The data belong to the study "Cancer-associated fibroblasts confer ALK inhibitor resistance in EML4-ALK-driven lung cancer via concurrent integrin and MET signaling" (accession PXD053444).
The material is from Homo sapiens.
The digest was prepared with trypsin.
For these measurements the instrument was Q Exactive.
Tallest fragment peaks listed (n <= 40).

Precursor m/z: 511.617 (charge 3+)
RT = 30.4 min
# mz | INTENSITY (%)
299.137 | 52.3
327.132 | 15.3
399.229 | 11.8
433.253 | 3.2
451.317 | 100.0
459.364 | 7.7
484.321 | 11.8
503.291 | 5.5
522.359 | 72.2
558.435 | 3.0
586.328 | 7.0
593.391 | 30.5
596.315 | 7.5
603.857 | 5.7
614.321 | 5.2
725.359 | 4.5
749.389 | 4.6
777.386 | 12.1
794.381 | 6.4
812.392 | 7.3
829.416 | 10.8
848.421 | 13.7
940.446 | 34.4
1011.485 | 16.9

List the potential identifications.
YYLRESQAAK(tmtpro)
Posterior probability: 0.99

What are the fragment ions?
y(1) at 451.32, y(2) at 522.36, a(2) at 299.14, b(7) at 940.45, y(3) at 593.39, b(8) at 1011.49, b(2) at 327.13, b(4) at 596.32, b(6) at 812.39, b(6)-H2O at 794.38, y(8)++ at 603.86, b(5) at 725.36, internal YLR at 433.25